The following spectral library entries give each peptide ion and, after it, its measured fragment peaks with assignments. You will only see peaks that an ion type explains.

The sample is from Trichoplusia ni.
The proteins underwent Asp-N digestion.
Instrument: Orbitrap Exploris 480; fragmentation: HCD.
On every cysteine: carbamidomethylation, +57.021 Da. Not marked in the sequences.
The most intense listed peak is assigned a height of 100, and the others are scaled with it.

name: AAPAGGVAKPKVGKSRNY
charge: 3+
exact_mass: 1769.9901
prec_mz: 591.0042
m/e;Rel. Int.;label
136.076;15;immonium Y
141.102;38;AP-CO internal
143.082;13;b2+
169.098;29;AP internal
200.139;13;AK internal
214.118;7;GGV internal
226.119;6;PAG internal
226.156;4;KP internal
240.135;7;b3+
283.140;6;PAGG internal
285.157;9;AGGV internal
311.172;3;b4+
382.209;4;PAGGV internal
453.246;4;PAGGVA internal
511.294;8;y15+++
524.798;17;y9++
543.647;84;y16+++
543.981;100;y16+++ iso1
567.324;5;y17+++
567.661;6;y17+++ iso1
624.365;10;y11++
673.901;6;y12++
702.411;8;y13++
702.914;9;y13++ iso1
722.412;5;y14-NH3++
724.372;15;y6+
730.921;74;y14++
766.440;71;y15++
814.968;36;y16++
823.441;14;y7+
1048.589;43;y9+
P(correct): 0.99